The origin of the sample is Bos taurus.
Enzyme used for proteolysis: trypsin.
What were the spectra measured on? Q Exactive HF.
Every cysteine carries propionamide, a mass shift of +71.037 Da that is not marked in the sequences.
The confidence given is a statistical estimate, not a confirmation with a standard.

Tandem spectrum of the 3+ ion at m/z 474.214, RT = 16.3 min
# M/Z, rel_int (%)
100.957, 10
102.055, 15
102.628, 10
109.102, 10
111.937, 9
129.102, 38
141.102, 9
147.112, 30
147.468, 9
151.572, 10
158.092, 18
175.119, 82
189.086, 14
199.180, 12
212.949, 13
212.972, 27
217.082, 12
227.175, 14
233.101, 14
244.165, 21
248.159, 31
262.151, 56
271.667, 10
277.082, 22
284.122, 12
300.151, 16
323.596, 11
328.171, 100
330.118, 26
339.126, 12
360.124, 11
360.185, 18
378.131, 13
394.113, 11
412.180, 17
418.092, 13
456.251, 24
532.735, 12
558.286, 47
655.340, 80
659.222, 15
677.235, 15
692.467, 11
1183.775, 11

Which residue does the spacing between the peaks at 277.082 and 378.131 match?
Gap 101.049: threonine (T), residue mass 101.048.

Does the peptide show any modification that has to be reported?
Yes, list oxidation on M1.

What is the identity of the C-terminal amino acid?
Lysine, symbol K.

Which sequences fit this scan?
M[+15.9949]ETETSAPGEQPK - 0.99

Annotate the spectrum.
147.112	y1
244.165	y2
558.286	y5
655.340	y6
328.171	y6^2
277.082	b2
378.131	b3
129.102	y1-H2O
360.124	b3-H2O
677.235	b6-H2O
284.122	int(PGE)
412.180	int(PGEQ)
102.055	imm E